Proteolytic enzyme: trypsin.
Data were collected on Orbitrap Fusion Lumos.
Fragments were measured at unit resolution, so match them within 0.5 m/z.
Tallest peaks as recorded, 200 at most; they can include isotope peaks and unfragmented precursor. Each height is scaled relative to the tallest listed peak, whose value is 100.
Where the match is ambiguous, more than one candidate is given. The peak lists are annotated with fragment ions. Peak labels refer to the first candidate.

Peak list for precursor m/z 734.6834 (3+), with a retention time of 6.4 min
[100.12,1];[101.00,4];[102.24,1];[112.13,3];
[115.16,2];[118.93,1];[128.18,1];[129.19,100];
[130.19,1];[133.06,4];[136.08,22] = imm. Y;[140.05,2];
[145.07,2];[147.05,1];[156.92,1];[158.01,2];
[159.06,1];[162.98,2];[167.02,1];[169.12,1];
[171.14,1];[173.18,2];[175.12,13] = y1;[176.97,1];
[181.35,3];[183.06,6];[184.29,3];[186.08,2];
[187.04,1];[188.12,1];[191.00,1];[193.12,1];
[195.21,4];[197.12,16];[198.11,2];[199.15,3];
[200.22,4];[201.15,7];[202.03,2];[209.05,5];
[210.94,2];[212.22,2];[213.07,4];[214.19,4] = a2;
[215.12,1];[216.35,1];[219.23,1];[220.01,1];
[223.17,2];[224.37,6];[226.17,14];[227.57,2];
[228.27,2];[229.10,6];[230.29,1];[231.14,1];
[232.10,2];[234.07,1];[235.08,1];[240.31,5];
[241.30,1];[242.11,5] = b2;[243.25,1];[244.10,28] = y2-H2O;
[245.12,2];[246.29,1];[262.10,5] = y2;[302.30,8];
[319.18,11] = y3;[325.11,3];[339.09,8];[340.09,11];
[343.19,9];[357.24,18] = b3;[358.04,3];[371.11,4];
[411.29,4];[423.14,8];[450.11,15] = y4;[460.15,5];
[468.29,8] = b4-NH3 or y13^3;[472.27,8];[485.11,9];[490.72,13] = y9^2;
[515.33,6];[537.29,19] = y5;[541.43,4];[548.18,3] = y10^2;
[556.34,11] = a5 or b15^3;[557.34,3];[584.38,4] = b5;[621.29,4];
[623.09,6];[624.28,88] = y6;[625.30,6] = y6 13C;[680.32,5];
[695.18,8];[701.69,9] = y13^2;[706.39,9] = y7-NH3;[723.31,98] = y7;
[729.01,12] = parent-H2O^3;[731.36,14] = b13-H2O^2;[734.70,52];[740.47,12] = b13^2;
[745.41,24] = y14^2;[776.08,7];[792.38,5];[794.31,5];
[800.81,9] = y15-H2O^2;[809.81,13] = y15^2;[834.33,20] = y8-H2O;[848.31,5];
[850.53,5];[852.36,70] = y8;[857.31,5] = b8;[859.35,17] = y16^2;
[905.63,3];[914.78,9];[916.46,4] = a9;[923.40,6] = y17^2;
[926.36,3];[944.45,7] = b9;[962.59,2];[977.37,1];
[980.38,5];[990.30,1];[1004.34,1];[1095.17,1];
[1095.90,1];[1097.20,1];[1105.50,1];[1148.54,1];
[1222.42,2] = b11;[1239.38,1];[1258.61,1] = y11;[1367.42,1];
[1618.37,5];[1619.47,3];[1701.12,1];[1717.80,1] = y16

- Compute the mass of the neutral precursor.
  First m/z − 1.00728, then × 3: 2201.028 Da.

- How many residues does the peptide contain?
  Peptide length = 20 residues.

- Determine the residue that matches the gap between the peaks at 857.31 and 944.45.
  Measured gap 87.14 versus residue mass 87.03: a match to serine (S).

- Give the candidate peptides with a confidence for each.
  {"KLDQVESGSYDKEVSSMGSR": "confident"}